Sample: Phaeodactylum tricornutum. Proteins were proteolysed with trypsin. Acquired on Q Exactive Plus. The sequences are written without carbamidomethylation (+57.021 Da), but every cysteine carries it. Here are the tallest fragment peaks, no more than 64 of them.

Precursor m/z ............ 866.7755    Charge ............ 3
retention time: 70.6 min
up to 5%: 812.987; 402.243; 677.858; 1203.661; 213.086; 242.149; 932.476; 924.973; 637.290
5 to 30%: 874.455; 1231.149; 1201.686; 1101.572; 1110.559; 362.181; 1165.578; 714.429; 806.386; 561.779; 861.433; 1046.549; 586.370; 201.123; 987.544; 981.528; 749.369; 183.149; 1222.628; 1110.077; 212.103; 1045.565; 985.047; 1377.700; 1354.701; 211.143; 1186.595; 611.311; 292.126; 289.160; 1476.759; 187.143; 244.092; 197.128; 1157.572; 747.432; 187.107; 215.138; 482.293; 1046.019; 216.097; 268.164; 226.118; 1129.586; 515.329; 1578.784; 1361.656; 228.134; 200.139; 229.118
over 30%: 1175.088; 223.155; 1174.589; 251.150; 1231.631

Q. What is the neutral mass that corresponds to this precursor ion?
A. Subtract 1.00728 from the m/z and multiply the result by 3: 2597.305 Da.

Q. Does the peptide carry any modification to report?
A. The answer is no.

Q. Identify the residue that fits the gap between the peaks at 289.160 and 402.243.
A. The interval measures 113.083 and matches leucine or isoleucine (L/I), residue mass 113.084.

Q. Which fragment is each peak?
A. 289.16 y2+ +NR; 402.24 y3+ +I; 515.33 y4+ +L; 586.37 y5+ +A; 714.43 y6+ +Q; 874.46 y7+ +C; 987.54 y8+ +L; 1101.57 y9+ +N; 1377.70 y11+ +FE; 1476.76 y12+ +V; 924.97 y15++ +TRD; 981.53 y16++ +L; 1046.02 y17++ +E; 1110.08 y18++ +Q; 1174.59 y19++ +E; 1231.15 y20++ +I; 251.15 b2+ +HI; 637.29 b5+ +EQE; 561.78 b9++; 611.31 b10++ +V; 749.37 b12++ +FE; 806.39 b13++ +N; 1165.58 y19-H2O++; 1222.63 y20-NH3++; 362.18 b3-H2O+; 223.16 a2+; 187.14 internal LT-CO; 197.13 internal LT-H2O; 200.14 internal NL-CO; 215.14 internal LT; 216.10 internal EN-CO; 228.13 internal NL; 244.09 internal EN; 1175.09 y19++ isotope

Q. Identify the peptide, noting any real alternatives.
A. HIEQELTRDVFENLCQALINR (confidence 99%)

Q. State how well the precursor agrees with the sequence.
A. The mass error is +1.0 ppm, as the calculated m/z is 866.7746.